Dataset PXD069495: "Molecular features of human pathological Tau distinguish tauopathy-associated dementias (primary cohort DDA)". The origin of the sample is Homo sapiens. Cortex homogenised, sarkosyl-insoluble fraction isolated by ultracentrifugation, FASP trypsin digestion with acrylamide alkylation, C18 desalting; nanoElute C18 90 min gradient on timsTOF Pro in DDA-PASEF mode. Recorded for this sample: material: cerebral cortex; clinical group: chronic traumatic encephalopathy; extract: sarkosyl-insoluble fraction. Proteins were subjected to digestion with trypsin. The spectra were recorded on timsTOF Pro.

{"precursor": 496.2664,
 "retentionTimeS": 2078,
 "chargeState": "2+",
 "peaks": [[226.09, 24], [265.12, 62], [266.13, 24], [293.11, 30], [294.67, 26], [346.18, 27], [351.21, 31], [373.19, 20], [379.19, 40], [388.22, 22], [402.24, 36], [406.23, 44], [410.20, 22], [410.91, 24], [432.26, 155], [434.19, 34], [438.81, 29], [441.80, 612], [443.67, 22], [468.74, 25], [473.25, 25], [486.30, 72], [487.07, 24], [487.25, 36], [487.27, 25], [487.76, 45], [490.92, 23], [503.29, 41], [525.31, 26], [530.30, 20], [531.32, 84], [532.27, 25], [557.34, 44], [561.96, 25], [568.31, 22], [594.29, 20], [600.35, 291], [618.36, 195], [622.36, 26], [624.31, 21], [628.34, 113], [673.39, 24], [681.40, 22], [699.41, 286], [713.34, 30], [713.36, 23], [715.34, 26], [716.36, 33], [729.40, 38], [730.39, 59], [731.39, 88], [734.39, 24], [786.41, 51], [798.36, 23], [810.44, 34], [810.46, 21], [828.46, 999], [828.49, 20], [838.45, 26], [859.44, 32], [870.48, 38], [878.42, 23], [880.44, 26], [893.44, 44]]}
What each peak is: y4 432.26, y5 531.32, y6 600.35, y7 699.41, y8 828.46, b2 293.11, y7-H2O 681.40, y8-H2O 810.44, a2 265.12, parent-H2O 2+ 487.25
Best hit: YEVS(-h2o)VSAVR [85%]
PTMs: dehydration on S4; Theoretical neutral mass: 990.5134 Da; Precursor mass error: +4.8 ppm; Explained intensity: 44%; Bond coverage: 5 of 8; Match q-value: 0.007; Source protein: Tenascin-R (TNR, Q92752); Species: Homo sapiens